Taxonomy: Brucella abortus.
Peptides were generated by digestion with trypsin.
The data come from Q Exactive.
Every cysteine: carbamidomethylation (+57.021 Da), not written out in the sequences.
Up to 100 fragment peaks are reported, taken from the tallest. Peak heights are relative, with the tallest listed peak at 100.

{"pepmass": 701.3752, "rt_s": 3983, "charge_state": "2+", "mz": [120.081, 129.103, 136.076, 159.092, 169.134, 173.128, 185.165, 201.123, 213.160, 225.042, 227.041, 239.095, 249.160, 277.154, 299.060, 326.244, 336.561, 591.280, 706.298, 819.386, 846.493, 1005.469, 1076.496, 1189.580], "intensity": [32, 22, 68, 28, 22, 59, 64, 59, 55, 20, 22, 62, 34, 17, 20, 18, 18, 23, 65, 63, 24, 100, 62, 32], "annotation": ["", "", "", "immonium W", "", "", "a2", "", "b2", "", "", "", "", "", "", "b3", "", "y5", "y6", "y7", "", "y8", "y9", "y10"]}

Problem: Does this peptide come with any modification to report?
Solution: No, none to report.

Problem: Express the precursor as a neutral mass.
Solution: A neutral mass of 1400.736 Da follows from (m/z − 1.00728) × 2.

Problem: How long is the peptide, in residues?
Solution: It contains 12 residues.

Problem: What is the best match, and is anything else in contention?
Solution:
1. VLLAWLDESEAR (confidence 99%)

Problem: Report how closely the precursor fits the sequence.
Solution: The expected m/z is 701.3723, making the error +4.2 ppm.

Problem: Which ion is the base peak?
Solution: m/z 1005.469 is identified as y8, representing the last 8 residues (WLDESEAR), charge 1+.

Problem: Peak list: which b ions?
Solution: b2 and b3.